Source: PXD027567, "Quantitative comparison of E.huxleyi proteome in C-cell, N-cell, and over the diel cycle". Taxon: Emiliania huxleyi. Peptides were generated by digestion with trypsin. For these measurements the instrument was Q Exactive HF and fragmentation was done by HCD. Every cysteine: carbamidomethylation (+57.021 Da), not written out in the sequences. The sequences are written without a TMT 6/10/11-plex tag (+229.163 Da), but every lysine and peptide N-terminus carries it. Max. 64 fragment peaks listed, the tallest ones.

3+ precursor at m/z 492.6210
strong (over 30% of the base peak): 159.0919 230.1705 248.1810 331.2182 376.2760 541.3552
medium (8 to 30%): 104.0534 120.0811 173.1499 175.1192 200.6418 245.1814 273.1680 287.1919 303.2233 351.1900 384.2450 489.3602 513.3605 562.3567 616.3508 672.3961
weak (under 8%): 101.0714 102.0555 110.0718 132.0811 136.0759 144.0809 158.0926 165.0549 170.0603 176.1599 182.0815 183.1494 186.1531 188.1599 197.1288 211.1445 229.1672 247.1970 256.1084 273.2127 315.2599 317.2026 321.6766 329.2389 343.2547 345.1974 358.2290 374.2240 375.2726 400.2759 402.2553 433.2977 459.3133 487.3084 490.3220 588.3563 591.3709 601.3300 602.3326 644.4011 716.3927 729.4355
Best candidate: TPLMAGNWK (prob. 98%)
PTMs: only the fixed ones; Monoisotopic mass: 1474.8372 Da; Matched intensity: 50%; Bond coverage: 5 of 8; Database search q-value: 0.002; Protein match: Triosephosphate isomerase (TIM, R1CNI7); Residues: 4-12; Neutral mass: 1474.841 Da; Order taken from the database: P2-L3, A5-N7
Peak identities: y1 (376.2760) | y2 (562.3567) | b1 (331.2182) | b3 (541.3552) | b4 (672.3961) | y2-NH3++ (273.1680) | y4-NH3 (716.3927) | a1 (303.2233) | a2 (400.2759) | a3 (513.3605) | a4 (644.4011) | imm M (104.0534) | imm W (159.0919) | intact tag (230.1705)